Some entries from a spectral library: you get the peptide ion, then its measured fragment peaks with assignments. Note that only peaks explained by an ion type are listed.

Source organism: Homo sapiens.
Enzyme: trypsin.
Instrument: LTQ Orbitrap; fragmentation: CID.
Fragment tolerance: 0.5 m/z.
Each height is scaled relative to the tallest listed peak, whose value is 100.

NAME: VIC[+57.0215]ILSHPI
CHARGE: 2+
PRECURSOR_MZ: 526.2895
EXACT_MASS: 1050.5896
         MZ  height (%)       label
-----------------------------------
     839.56         100         y_7
     420.33          77     y_7(2+)
     453.32          57         y_4
     679.63          54         y_6
     805.53          41     b_7-H2O
     566.41          41         y_5
     373.33          37         b_3
     486.31          30         b_4
     686.63          28         b_6
     823.63          23         b_7
     599.49          22         b_5
     185.21          18         a_2
     213.14          16         b_2
     366.36          15         y_3
     658.50          14         a_6
     229.26          13         y_2
     600.62           8     b_5 M+1
     821.56           7     y_7-H2O
Chance of being right: 99%